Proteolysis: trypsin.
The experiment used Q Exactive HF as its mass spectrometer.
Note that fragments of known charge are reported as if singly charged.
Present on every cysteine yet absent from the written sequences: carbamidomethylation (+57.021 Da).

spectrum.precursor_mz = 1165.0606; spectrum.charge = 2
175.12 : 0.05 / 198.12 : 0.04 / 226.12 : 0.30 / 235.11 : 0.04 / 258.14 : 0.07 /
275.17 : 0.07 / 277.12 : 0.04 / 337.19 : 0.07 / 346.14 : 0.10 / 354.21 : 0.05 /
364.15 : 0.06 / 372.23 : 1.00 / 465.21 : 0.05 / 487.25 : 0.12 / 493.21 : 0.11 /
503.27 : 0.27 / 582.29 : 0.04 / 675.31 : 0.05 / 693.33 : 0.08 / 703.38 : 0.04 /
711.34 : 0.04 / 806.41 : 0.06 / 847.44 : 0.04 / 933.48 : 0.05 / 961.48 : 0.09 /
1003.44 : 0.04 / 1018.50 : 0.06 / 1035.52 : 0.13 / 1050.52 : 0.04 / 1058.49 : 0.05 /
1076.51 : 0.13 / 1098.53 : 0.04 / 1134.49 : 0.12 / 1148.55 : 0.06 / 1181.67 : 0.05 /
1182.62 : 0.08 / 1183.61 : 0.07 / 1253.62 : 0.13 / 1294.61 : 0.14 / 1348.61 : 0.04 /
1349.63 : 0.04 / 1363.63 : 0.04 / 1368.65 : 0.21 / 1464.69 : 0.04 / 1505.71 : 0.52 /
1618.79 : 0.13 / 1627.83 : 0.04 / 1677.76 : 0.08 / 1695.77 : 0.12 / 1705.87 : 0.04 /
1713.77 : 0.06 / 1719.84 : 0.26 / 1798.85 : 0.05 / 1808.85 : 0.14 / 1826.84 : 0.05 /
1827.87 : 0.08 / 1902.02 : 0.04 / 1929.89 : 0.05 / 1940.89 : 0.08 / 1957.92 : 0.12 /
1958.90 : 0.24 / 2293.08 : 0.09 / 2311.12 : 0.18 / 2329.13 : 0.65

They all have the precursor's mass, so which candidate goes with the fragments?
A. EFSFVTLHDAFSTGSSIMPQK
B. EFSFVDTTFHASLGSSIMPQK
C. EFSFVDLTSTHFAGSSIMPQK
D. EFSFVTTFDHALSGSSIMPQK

Candidate A, EFSFVTLHDAFSTGSSIMPQK.

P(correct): 99%
Peak assignments: 198.12 = internal PQ-CO, 226.12 = internal PQ, 235.11 = internal FS, 258.14 = y2-NH3+, 275.17 = y2+, 277.12 = b2+, 346.14 = b3-H2O+, 354.21 = y3-H2O+, 364.15 = b3+, 372.23 = y3+, 493.21 = b4-H2O+, 503.27 = y4+, 693.33 = b6-H2O+, 703.38 = y6+, 711.34 = b6+, 806.41 = b7-H2O+, 847.44 = y8+, 933.48 = a8+, 961.48 = b8+, 1018.50 = y10-NH3+, 1035.52 = y10+, 1058.49 = b9-H2O+, 1076.51 = b9+, 1253.62 = y12+, 1294.61 = b11+, 1363.63 = b12-H2O+, 1368.65 = y13+, 1464.69 = b13-H2O+, 1505.71 = y14+, 1618.79 = y15+, 1695.77 = b16-H2O+, 1713.77 = b16+, 1719.84 = y16+, 1808.85 = b17-H2O+, 1957.92 = b18+, 2329.13 = parent+